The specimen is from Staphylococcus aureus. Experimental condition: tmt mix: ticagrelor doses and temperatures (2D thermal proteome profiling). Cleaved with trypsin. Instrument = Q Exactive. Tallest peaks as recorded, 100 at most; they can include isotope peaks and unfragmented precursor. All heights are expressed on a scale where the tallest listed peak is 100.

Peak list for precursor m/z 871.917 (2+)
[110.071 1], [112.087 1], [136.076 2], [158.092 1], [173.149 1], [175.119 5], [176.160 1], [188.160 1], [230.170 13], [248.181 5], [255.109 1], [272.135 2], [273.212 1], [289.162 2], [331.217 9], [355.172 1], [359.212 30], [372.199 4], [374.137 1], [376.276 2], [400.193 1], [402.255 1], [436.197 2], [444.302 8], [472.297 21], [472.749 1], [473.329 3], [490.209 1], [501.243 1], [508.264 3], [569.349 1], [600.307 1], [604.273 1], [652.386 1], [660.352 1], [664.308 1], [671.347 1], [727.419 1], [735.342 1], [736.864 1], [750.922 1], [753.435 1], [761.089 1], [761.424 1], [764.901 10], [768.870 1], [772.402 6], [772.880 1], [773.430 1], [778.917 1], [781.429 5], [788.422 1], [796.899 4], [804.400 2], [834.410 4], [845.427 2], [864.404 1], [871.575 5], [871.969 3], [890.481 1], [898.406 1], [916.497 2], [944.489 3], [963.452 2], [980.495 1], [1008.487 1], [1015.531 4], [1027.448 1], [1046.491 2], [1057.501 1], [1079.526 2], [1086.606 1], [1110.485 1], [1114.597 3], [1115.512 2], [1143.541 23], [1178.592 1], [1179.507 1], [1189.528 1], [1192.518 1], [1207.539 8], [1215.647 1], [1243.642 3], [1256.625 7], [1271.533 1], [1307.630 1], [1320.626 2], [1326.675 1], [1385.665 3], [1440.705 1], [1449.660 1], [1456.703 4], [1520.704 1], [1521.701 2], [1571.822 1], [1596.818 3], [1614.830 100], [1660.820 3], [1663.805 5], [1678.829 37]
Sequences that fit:
1. (+229.16)-ELPM(+15.99)EYAVEM(+15.99)NR: almost certain, 99%
PTMs: a TMT 6/10/11-plex tag on the N-terminus, oxidation on M4 and oxidation on M10 | Molecular formula: C71[13C]4H120N17[15N]O25S2 | Explained intensity: 36% | Observed mass: 1741.819 Da | Order not shown by the fragments: none
Explained peaks: R-17 immonium (112.087); Y immonium (136.076); y1-17 (158.092); y1 (175.119); cleaved tag (230.170); y2-17 (272.135); y2 (289.162); a1 (331.217); b1 (359.212); y3-64 (372.199); internal PM(+15.99)E (374.137); y3 (436.197); a2 (444.302); b2 (472.297); y4-64 (501.243); b3 (569.349); y5-64 (600.307); b4-64 (652.386); y5 (664.308); y6-64 (671.347); y6 (735.342); b5-64 (781.429); y7-64 (834.410); b5 (845.427); y7 (898.406); b6-64 (944.489); y8-64 (963.452); a6 (980.495); b6 (1008.487); b7-64 (1015.531); y8 (1027.448); b7 (1079.526); y9-64 (1110.485); b8-64 (1114.597); b8 (1178.592); y10-64 (1207.539); b9-64 (1243.642); y10 (1271.533); b9 (1307.630); y11-64 (1320.626)